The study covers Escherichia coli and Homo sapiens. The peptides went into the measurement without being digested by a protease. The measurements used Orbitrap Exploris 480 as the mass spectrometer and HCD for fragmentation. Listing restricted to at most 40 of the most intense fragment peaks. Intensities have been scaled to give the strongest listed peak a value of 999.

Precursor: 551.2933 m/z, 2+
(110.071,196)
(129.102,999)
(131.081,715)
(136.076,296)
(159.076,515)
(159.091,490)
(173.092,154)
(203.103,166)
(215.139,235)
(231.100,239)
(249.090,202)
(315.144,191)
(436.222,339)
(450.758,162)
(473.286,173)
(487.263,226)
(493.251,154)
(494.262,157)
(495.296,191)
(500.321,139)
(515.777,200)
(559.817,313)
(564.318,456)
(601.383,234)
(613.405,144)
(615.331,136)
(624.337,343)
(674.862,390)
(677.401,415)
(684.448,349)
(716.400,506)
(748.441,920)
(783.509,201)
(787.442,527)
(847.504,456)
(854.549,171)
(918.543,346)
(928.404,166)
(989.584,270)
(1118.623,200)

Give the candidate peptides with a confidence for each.
AGWADKIQGR (prob. 0.99)

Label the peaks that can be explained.
787.442 [y7] | 716.400 [y6] | 159.091 [Imm-W] | 601.383 [y5] | 487.263 [y8^2] | 515.777 [y9^2] | 315.144 [b3] | 473.286 [y4]

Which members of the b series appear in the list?
b3.

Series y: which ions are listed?
y4, y5, y6, y7, y8 and y9.

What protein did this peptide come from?
Aldehyde dehydrogenase 1A1 (ALDH1A1, P00352, Homo sapiens), residues 134 to 143.